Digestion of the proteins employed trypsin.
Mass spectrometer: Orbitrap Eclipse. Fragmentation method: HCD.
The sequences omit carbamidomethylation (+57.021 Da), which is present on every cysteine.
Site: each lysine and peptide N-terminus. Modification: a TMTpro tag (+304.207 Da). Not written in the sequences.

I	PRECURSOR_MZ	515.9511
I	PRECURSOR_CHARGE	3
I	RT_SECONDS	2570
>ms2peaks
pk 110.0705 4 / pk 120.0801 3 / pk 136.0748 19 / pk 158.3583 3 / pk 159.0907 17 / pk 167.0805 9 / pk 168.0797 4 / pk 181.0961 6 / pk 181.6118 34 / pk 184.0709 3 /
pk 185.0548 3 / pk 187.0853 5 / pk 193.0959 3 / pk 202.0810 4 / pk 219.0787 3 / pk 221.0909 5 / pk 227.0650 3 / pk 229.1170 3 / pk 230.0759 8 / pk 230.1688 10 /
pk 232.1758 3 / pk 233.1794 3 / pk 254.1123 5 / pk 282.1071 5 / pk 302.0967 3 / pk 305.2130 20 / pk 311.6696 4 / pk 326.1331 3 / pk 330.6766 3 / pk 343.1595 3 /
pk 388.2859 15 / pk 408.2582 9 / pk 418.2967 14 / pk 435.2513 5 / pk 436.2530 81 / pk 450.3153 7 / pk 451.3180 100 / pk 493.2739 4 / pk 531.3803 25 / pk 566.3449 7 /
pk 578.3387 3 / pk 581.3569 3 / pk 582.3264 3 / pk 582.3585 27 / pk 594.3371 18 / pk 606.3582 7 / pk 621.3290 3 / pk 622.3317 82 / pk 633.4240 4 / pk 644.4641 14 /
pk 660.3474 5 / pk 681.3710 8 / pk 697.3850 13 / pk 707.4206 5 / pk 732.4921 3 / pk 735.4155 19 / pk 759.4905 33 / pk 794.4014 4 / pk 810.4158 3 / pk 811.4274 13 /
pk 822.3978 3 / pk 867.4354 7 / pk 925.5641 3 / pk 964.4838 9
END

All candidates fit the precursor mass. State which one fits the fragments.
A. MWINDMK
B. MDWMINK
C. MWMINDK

A, i.e. MWINDMK. b and y ions matched: 8 for A, 2 for B and 4 for C.

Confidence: very strong, 99%
Labelled peaks:
159.0907	imm. W
202.0810	ND-CO internal
230.0759	ND internal
305.2130	whole tag
343.1595	IND internal
408.2582	a1+
436.2530	b1+
451.3180	y1+
582.3585	y2+
594.3371	a2+
622.3317	b2+
697.3850	y3+
707.4206	a3+
735.4155	b3+
794.4014	y4-NH3+
811.4274	y4+
964.4838	b5+